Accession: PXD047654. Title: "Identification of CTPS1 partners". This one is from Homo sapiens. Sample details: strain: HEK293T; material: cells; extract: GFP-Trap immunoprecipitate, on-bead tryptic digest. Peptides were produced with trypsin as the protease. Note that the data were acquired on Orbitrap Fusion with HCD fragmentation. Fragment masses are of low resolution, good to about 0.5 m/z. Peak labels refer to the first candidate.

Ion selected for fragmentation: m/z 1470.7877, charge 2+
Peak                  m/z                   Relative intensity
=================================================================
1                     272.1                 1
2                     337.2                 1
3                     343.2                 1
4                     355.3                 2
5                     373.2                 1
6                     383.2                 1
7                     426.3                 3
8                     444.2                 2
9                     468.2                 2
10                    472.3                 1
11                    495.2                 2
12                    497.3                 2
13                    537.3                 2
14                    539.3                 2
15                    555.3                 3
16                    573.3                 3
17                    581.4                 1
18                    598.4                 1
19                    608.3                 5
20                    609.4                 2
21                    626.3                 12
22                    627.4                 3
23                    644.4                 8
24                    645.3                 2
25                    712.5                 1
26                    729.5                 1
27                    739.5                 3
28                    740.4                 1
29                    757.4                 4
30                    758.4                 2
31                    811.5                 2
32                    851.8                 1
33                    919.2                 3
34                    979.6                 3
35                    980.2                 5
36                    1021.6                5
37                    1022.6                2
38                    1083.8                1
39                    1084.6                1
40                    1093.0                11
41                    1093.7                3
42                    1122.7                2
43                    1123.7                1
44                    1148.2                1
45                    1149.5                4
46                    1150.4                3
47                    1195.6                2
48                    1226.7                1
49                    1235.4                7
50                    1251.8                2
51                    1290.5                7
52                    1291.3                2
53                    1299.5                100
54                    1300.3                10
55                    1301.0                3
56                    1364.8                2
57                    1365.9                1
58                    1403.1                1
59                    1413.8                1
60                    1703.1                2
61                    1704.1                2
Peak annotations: y7 at 811.5, y9 +PI at 1021.6, y10 +T at 1122.7, y12 +LE at 1364.8, y18(2+) at 979.6, y20(2+) +PE at 1093.0, y23(2+) +TAI at 1235.4, b6 at 573.3, b7 +A at 644.4, b8 +I at 757.4, b6-H2O at 555.3, b7-H2O at 626.3, b8-H2O at 739.5, a5 at 444.2, b7 M+1 at 645.3, b8-H2O M+1 at 740.4, b8 M+1 at 758.4, y9 M+1 at 1022.6, y12 M+1 at 1365.9
Top hit: AAESLTAIPEPASPQLLETPIHASQIQK (very likely)
Chemical formula: C130H214N34O43
Intensity explained: 28%
Bonds covered: 9 of 27
From protein: Mediator of DNA damage checkpoint protein 1 (MDC1, Q14676)
Species: Homo sapiens
Stretches of unproven order: A1-L5, P9-E10, P11-L16, L17-E18, P20-I21, H22-K28